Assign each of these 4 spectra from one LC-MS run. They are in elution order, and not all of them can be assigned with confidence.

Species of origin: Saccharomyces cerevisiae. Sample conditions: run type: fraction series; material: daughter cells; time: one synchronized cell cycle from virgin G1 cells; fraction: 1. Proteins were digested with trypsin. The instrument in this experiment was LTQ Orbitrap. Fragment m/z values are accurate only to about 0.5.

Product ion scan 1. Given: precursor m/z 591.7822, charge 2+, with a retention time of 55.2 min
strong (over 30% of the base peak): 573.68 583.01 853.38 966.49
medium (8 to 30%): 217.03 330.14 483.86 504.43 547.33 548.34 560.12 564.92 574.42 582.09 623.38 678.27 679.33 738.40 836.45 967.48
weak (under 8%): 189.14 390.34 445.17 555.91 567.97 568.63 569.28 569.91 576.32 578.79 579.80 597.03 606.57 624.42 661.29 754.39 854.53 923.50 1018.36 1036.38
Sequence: SEIDDLNNEK(+6)
Conf.: firm, 99%
Molecular formula: C41[13C]6H77N13O22 | Mass error: -0.8 ppm | Measured neutral mass: 1181.550 Da | Stretches of unproven order: L6-K10
Fragment matches: {"623.38": "y5", "738.40": "y6", "853.38": "y7", "966.49": "y8", "483.86": "y8 2+", "548.34": "y9 2+", "217.03": "b2", "330.14": "b3", "445.17": "b4", "560.12": "b5", "836.45": "y7-NH3", "189.14": "a2", "583.01": "p-H2O 2+", "624.42": "y5 isotope", "854.53": "y7 isotope", "967.48": "y8 isotope"}

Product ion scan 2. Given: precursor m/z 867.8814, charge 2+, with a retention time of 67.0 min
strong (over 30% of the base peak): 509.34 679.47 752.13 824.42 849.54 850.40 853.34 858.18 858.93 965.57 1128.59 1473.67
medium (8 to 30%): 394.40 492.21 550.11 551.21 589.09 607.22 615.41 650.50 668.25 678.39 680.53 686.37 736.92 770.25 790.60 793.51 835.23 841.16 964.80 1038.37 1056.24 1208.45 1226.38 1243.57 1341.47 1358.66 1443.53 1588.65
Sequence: TC(cam)DDDYTGQGIDQLK(+6)
Conf.: firm, 99%
Molecular formula: C64[13C]6H109N19O30S | Mass error: -1.6 ppm | Measured neutral mass: 1733.748 Da | Stretches of unproven order: T1-C2, T7-Q9, G10-I11, Q13-K15
Fragment matches: {"394.40": "y3", "509.34": "y4", "679.47": "y6", "965.57": "y9", "1128.59": "y10", "1243.57": "y11", "1358.66": "y12", "1473.67": "y13", "492.21": "b4", "607.22": "b5", "770.25": "b6", "1056.24": "b9", "1226.38": "b11", "1341.47": "b12", "589.09": "b5-H2O", "752.13": "b6-H2O", "853.34": "b7-H2O", "1038.37": "b9-H2O", "1208.45": "b11-H2O", "858.93": "p-H2O 2+", "680.53": "y6 isotope"}

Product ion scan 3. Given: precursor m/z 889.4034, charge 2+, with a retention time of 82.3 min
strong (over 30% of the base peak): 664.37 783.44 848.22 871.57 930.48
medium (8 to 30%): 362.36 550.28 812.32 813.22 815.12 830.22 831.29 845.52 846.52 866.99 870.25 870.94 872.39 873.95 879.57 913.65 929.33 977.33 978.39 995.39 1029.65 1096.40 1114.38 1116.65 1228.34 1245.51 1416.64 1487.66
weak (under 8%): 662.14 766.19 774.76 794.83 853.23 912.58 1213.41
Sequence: DNSSEESVFLNGMAGSK(+6)
Conf.: good, 90%
Molecular formula: C66[13C]6H114N20O30S | Mass error: -0.5 ppm | Measured neutral mass: 1776.792 Da | Stretches of unproven order: D1-N2, S3-E5, L10-K17
Fragment matches: {"783.44": "y8", "930.48": "y9", "1029.65": "y10", "1116.65": "y11", "1245.51": "y12", "774.76": "y15 2+", "662.14": "b6", "848.22": "b8", "995.39": "b9", "912.58": "y9-H2O", "830.22": "b8-H2O", "977.33": "b9-H2O", "978.39": "b9-NH3"}

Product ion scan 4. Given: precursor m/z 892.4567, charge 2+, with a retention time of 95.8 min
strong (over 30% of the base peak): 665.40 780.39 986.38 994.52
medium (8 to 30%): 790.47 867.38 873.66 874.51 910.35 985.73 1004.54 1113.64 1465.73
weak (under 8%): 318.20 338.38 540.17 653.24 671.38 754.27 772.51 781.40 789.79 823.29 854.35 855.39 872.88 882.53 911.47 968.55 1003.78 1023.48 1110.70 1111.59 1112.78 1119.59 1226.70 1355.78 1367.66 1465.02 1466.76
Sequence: EGEIEILTIDPTEYR(+6)
Conf.: tentative, 55%
Measured neutral mass: 1782.899 Da
Fragment matches: {"1226.70": "y10", "1355.78": "y11", "882.53": "y7-NH3", "790.47": "y13-H2O 2+", "540.17": "b5-H2O", "867.38": "b8-H2O", "1113.64": "y9 or b10"}